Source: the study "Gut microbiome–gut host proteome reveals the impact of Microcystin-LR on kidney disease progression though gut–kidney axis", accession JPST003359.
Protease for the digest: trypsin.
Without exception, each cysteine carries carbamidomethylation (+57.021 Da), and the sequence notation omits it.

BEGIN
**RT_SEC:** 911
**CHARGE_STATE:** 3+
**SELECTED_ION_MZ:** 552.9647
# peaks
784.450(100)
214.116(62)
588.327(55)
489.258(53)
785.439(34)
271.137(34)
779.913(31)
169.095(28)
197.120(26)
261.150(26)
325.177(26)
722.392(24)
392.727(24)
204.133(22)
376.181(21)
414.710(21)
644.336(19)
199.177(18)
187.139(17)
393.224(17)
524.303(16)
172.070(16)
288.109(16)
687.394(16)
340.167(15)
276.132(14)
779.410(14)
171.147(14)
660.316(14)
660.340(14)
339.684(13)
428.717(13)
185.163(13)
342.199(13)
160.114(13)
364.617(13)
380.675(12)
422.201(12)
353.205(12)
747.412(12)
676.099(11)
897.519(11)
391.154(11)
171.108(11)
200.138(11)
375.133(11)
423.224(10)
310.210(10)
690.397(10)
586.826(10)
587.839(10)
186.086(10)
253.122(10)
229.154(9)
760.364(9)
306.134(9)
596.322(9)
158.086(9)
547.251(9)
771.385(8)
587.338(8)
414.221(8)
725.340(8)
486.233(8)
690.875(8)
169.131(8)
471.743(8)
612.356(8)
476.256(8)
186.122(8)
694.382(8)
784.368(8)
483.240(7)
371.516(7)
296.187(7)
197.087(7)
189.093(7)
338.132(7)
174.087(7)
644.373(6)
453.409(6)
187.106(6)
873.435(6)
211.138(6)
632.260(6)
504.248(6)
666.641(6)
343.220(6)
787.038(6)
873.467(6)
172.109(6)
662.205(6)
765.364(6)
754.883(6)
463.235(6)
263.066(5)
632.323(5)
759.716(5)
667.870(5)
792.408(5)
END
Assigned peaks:
| m/z | ion |
|---|---|
| 204.133 | y2 +GK |
| 261.150 | y3 +G |
| 376.181 | y4 +D |
| 489.258 | y5 +L |
| 588.327 | y6 +V |
| 687.394 | y7 +V |
| 784.450 | y8 +P |
| 392.727 | y8++ |
| 897.519 | y9 +L |
| 586.826 | y11++ +M(ox)K |
| 644.336 | y12++ +D |
| 722.392 | y14++ +GV |
| 779.410 | y15++ +N |
| 214.116 | b2 +VN |
| 271.137 | b3 +G |
| 632.260 | b6 +VDM(ox) |
| 760.364 | b7 +K |
| 380.675 | b7++ |
| 873.435 | b8 +L |
| 187.106 | y2-NH3 |
| 690.397 | y14-CH4SO++ |
| 747.412 | y15-CH4SO++ |
| 197.087 | b2-NH3 |
| 253.122 | b3-H2O |
| 428.717 | b8-NH3++ |
| 186.122 | a2 |
| 172.070 | NG internal |
| 211.138 | LP internal |
| 263.066 | DM(ox) internal |
| 276.132 | M(ox)K internal |
| 296.187 | PVV internal |
| 310.210 | LPV internal |
| 391.154 | DM(ox)K internal |
| 504.248 | DM(ox)KL internal |
| 524.303 | PVVLD internal |
| 393.224 | y8++ M+1 |
Candidates:
1. VNGVDM(ox)KLPVVLDGGK (confidence 0.99)
PTMs: oxidation on M6
Chemical formula: C72H125N19O23S
Calculated monoisotopic mass: 1655.8916 Da
Precursor error: -11.7 ppm
Observed mass: 1655.872 Da